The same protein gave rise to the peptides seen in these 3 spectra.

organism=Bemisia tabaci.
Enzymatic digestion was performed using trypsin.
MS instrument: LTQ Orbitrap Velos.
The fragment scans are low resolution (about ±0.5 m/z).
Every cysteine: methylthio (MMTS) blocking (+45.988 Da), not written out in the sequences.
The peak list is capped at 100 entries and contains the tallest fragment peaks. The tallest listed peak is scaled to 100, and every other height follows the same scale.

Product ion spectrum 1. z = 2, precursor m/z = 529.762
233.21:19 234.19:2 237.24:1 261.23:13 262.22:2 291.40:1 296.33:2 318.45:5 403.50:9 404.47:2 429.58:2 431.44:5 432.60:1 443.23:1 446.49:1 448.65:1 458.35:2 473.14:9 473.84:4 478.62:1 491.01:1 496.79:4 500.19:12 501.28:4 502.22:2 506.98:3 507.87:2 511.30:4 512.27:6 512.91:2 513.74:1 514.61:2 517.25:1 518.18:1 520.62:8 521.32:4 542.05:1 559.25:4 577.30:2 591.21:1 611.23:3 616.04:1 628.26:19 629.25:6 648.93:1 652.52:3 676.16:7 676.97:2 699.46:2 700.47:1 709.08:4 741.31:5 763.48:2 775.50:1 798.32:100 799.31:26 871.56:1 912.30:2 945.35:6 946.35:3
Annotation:
m/z 233.21: a2
m/z 261.23: b2
m/z 431.44: b4
m/z 432.60: b4+i
m/z 473.14: y8²⁺
m/z 500.19: y4
m/z 501.28: y4+i
m/z 559.25: b5
m/z 611.23: y5-NH3
m/z 628.26: y5
m/z 629.25: y5+i
m/z 741.31: y6
m/z 798.32: y7
m/z 799.31: y7+i
m/z 912.30: b8
m/z 945.35: y8
m/z 946.35: y8+i
Sequences that fit: {"LFGIQGFCK": 0.99}

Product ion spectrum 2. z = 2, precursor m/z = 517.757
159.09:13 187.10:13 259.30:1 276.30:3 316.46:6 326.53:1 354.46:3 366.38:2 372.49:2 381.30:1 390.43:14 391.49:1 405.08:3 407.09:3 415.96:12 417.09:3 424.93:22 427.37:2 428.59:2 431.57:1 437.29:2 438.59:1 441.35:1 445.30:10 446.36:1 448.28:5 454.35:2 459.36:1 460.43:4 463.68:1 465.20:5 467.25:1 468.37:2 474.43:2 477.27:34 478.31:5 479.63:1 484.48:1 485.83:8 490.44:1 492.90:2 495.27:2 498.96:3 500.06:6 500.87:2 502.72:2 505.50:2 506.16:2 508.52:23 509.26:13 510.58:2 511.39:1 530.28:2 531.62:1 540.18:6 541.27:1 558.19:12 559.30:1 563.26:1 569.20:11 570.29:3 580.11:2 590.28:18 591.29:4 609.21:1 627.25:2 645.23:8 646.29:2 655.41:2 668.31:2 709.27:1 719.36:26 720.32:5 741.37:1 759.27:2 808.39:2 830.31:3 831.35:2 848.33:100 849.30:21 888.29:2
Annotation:
m/z 159.09: a2
m/z 187.10: b2
m/z 276.30: y2
m/z 390.43: y3
m/z 391.49: y3+i
m/z 415.96: y7-H2O²⁺
m/z 424.93: y7²⁺
m/z 427.37: b4-H2O
m/z 445.30: b4
m/z 446.36: b4+i
m/z 474.43: y8²⁺
m/z 477.27: y4
m/z 478.31: y4+i
m/z 508.52: parent-H2O²⁺
m/z 540.18: b5-H2O
m/z 541.27: b5-H2O+i
m/z 558.19: b5
m/z 559.30: b5+i
m/z 590.28: y5
m/z 591.29: y5+i
m/z 627.25: b6-H2O
m/z 645.23: b6
m/z 646.29: b6+i
m/z 719.36: y6
m/z 720.32: y6+i
m/z 830.31: y7-H2O
m/z 831.35: y7-H2O+i
m/z 848.33: y7
m/z 849.30: y7+i
Sequences that fit: {"SVEELSNEK": 0.90}

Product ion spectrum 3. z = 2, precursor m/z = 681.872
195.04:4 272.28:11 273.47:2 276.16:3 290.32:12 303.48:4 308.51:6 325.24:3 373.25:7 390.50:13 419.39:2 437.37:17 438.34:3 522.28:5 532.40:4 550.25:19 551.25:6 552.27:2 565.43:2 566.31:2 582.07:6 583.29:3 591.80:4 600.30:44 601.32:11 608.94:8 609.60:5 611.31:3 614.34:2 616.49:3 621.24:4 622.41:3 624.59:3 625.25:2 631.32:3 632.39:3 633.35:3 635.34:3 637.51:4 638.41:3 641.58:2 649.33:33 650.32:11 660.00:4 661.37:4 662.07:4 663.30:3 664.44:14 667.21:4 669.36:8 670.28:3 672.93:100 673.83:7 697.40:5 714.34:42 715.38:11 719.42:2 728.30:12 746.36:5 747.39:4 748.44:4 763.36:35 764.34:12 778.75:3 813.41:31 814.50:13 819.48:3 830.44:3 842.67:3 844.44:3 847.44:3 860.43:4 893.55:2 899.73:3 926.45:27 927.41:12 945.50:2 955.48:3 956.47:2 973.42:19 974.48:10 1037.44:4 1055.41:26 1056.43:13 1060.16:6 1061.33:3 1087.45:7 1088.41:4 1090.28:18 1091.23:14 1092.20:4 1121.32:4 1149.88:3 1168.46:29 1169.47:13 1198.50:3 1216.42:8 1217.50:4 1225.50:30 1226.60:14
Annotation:
m/z 195.04: b2
m/z 276.16: y2
m/z 437.37: b4
m/z 438.34: b4+i
m/z 522.28: a5
m/z 550.25: b5
m/z 551.25: b5+i
m/z 600.30: y5
m/z 601.32: y5+i
m/z 631.32: b6-H2O
m/z 649.33: b6
m/z 650.32: b6+i
m/z 672.93: parent-H2O²⁺
m/z 697.40: y6-NH3
m/z 714.34: y6
m/z 715.38: y6+i
m/z 746.36: b7-NH3
m/z 763.36: b7
m/z 764.34: b7+i
m/z 813.41: y7
m/z 814.50: y7+i
m/z 860.43: b8
m/z 926.45: y8
m/z 927.41: y8+i
m/z 945.50: a9
m/z 955.48: b9-H2O
m/z 973.42: b9
m/z 974.48: b9+i
m/z 1037.44: y9-H2O
m/z 1055.41: y9
m/z 1056.43: y9+i
m/z 1198.50: b11-H2O
m/z 1225.50: y11
m/z 1226.60: y11+i
Sequences that fit: {"HGLELVNPINEK": 0.99}

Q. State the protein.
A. GrpE protein homolog (BEMITA_LOCUS3021, A0A9P0A0D4).

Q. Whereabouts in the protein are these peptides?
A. SVEELSNEK (80-88), LFGIQGFCK (118-126), HGLELVNPINEK (175-186).

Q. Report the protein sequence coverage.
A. 13% coverage, from 30 of 232 residues.